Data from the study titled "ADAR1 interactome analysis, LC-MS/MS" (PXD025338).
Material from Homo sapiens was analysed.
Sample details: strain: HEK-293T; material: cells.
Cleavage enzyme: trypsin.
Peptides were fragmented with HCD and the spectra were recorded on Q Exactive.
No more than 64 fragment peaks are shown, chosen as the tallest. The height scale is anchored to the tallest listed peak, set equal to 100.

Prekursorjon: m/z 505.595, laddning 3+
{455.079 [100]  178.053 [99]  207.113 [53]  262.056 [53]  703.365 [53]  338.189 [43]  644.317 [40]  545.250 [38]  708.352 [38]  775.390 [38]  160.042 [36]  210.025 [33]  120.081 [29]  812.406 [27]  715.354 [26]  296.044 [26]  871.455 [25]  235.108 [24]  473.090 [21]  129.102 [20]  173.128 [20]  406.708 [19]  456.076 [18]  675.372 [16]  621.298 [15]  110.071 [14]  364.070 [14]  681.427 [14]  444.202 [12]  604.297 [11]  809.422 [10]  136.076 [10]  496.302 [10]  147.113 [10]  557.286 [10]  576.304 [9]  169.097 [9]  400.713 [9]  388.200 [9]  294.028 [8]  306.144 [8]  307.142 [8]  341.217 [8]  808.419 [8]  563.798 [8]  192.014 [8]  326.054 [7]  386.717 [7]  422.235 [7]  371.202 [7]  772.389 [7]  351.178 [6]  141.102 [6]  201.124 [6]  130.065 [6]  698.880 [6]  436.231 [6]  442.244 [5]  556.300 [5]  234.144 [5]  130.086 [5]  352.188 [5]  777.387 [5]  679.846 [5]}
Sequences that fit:
  VGGRWFPAVCAHSK: 0.99
Formula: C69H103N21O16S; Intensity explained: 33%; Protein match: Double-stranded RNA-specific adenosine deaminase (ADAR, P55265); Residues: 764-777; Species: Homo sapiens; Stretches of unproven order: G3-W5
Peak identities: 147.113 y1+ | 234.144 y2+ | 371.202 y3+ | 442.244 y4+ | 545.250 y5+ | 644.317 y6+ | 715.354 y7+ | 812.406 y8+ | 406.708 y8++ | 679.846 y12++ | 708.352 y13++ | 556.300 b5+ | 703.365 b6+ | 352.188 b6++ | 400.713 b7++ | 871.455 b8+ | 436.231 b8++ | 130.086 y1-NH3+ | 129.102 a2+ | 675.372 a6+ | 110.071 imm(H) | 120.081 imm(F)